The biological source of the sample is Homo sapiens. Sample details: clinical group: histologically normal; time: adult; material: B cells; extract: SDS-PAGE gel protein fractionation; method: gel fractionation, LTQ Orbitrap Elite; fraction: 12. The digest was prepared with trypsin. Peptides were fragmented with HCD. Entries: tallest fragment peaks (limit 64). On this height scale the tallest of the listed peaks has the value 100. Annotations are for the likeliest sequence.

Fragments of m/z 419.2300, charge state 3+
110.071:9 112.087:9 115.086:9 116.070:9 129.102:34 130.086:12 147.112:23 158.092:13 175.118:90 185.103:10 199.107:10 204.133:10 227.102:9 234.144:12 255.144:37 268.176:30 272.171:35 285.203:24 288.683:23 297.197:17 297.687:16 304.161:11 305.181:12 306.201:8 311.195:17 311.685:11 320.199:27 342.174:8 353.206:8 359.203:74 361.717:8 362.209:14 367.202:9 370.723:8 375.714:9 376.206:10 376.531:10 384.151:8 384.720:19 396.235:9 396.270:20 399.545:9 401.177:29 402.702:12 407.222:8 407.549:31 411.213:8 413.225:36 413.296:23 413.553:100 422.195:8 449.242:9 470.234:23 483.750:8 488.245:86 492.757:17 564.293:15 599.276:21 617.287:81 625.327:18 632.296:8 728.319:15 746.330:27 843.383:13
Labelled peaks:
175.118  y1
272.171  y2
359.203  y3
488.245  y4
617.287  y5
746.330  y6
843.383  y7
422.195  y7^2
564.293  y9^2
376.531  y9^3
285.203  b2
413.296  b3
320.199  b5^2
384.720  b6^2
449.242  b7^2
492.757  b8^2
158.092  y1-17
255.144  y2-17
342.174  y3-17
470.234  y4-18
599.276  y5-18
728.319  y6-18
268.176  b2-17
396.270  b3-17
311.195  b5-18^2
311.685  b5-17^2
375.714  b6-18^2
376.206  b6-17^2
483.750  b8-18^2
413.225  precursor-18^3
413.553  precursor-17^3
199.107  int. PE-28
227.102  int. PE
112.087  imm(R-17)
Hits: {"KRKPEEESPR": "99%"}
PTMs: none
Molecular formula: C52H90N18O18
Error: +0.1 ppm
Bonds covered: 9 of 9
Organism: Homo sapiens
Neutral mass: 1254.668 Da
Order not shown by the fragments: none